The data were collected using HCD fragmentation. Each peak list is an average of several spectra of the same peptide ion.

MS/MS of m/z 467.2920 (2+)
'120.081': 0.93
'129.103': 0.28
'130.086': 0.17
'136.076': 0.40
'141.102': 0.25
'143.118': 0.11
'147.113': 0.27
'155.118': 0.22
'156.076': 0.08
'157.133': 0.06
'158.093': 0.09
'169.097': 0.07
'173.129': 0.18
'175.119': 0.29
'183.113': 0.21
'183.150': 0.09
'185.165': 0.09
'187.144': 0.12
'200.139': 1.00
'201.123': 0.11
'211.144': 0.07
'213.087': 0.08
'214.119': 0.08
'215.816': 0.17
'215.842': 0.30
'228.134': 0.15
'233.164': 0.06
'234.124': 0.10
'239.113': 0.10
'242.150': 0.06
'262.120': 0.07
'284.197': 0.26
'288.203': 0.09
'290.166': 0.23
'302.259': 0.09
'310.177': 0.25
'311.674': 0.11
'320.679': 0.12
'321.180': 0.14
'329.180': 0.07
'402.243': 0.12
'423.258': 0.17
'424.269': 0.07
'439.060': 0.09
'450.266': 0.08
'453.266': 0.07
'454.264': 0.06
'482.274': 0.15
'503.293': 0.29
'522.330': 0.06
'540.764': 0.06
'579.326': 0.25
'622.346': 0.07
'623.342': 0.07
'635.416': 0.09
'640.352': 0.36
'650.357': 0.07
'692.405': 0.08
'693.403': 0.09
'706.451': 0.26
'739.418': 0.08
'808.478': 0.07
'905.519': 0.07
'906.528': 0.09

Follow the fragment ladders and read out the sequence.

The 2+ precursor ion, m/z 467.2920, has neutral mass 932.569 Da.

In the y series, reading runs from the C-terminus and begins at water plus a proton (19.018):
y1 147.113: +128.095 = K
y2 310.177: +163.064 = Y
y3 423.258: +113.081 = L/I
y4 522.330: +99.072 = V
y5 635.416: +113.086 = L/I
y6 706.451: +71.035 = A
Final y -> MH+: 227.13 = a mass that would fit A + R, or L/I + N, or Q + V

Sequence with mass gaps: [227.13]ALVLYK. Mass does not tell L from I, so L stands for either.

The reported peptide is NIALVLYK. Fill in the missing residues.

The gap of 227.13 is NI, calculated 227.127.
Total: 932.570 Da calculated, 932.569 Da from the precursor.

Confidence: confident
Peaks accounted for: [(147.113, "y1"), (310.177, "y2"), (423.258, "y3"), (522.330, "y4"), (635.416, "y5"), (706.451, "y6"), (228.134, "b2"), (129.103, "y1-H2O"), (130.086, "y1-NH3"), (200.139, "a2"), (284.197, "int ALV"), (136.076, "immonium Y"), (424.269, "y3 iso1")]